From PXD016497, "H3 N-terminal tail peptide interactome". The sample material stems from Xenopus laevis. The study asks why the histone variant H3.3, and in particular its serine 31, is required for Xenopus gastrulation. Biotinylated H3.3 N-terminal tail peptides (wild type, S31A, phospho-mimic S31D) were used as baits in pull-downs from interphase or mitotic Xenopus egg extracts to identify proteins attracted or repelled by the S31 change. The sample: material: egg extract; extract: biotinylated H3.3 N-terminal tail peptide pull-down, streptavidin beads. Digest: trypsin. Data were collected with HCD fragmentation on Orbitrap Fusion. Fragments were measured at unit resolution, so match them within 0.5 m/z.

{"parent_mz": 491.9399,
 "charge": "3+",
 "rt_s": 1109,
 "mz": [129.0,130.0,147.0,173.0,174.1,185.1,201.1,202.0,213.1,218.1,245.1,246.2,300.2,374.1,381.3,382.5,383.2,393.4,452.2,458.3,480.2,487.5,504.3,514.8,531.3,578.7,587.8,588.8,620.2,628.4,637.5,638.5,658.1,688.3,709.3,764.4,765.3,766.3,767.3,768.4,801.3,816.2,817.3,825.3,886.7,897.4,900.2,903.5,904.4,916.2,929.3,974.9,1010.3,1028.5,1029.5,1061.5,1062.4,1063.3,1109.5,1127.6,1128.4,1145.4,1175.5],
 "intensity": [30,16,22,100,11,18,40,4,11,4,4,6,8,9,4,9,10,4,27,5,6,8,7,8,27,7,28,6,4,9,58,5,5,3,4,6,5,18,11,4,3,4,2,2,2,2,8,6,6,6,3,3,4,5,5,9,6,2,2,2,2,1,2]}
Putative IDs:
#1 SLVLSAHGGYDKVK, probability 0.99
Molecular formula: C66H108N18O20; Theoretical neutral mass: 1472.7987 Da; Precursor error: -0.6 ppm; Explained intensity: 68%; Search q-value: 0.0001; Residues the ladder does not order: S1-L2, G9-Y10
Peak labels: 129.0 [y1-H2O] | 147.0 [y1] | 173.0 [a2] | 201.1 [b2] | 245.1 [y4²⁺] | 246.2 [y2] | 300.2 [b3] | 374.1 [y3] | 383.2 [b8²⁺] | 452.2 [y8²⁺] | 487.5 [y9²⁺] | 531.3 [y10²⁺] | 578.7 [y11-H2O²⁺] | 587.8 [y11²⁺] | 628.4 [y12-H2O²⁺] | 637.5 [y12²⁺] | 709.3 [y6] | 766.3 [y7] | 767.3 [y7 13C] | 903.5 [y8] | 1061.5 [y10] | 1062.4 [y10 13C]